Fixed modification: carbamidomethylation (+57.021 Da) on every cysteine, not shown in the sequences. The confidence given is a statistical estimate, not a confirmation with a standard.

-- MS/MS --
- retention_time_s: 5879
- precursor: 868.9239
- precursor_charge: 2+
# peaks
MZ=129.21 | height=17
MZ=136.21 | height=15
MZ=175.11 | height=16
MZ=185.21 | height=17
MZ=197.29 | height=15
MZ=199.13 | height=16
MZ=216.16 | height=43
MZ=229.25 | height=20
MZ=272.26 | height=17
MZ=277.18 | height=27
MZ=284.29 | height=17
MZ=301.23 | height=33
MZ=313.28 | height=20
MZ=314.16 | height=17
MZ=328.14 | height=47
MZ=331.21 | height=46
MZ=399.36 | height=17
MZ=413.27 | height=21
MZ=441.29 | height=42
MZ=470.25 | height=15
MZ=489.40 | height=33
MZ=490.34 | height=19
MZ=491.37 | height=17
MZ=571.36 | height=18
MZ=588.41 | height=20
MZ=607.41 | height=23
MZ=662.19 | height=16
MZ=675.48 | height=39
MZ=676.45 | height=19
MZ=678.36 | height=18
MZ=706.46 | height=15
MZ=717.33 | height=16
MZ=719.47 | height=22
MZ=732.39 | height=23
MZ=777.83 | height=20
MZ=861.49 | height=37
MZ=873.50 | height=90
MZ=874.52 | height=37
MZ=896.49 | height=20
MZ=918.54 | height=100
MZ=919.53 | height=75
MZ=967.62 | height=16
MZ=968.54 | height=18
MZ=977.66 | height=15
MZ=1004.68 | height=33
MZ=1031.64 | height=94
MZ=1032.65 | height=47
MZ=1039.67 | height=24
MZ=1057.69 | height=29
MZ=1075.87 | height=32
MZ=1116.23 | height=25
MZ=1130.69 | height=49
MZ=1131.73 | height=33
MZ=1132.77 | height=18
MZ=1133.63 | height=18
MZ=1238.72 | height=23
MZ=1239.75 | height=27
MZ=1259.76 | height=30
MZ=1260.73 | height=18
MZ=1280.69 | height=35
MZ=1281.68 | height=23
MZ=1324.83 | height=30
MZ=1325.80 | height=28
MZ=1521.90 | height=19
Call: SQDFEVLGWWSLNR - firm
PTMs: none
Formula: C80H113N21O23
Theoretical neutral mass: 1735.8318 Da
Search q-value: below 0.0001
Peaks accounted for: 175.11 y1 | 489.40 y4 | 675.48 y5 | 861.49 y6 | 918.54 y7 | 1031.64 y8 | 1130.69 y9 | 1259.76 y10 | 1521.90 y12 | 216.16 b2 | 331.21 b3 | 607.41 b5 | 706.46 b6 | 272.26 y2-17 | 199.13 b2-17 | 313.28 b3-18 | 678.36 a6 | 676.45 y5 iso1 | 919.53 y7 iso1 | 1032.65 y8 iso1 | 1131.73 y9 iso1 | 1260.73 y10 iso1

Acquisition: Sample species: Arabidopsis thaliana. Sample details: material: seedlings; time: 10 days old. The digesting enzyme was trypsin. MS used: Orbitrap Fusion. Fragments were measured at unit resolution, so match them within 0.5 m/z.